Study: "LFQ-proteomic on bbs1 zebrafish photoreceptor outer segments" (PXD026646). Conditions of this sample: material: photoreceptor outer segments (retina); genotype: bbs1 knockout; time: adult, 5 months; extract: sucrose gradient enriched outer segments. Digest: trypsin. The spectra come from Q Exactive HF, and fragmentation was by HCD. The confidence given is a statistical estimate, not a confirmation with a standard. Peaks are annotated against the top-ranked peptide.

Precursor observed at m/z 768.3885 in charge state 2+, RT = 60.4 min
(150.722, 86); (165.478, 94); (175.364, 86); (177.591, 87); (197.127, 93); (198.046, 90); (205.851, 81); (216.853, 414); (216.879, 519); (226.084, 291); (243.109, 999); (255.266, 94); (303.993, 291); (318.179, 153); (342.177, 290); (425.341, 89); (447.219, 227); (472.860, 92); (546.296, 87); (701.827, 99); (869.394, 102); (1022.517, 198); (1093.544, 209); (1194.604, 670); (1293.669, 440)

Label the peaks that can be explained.
- 318.179: y3 +GNK
- 447.219: y4 +E
- 546.296: y5 +V
- 1022.517: y9
- 1093.544: y10 +A
- 1194.604: y11 +T
- 1293.669: y12 +V
- 243.109: b2 +NQ
- 342.177: b3 +V
- 226.084: b2-NH3

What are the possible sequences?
{"NQVTADTFLVEGNK": "secure"}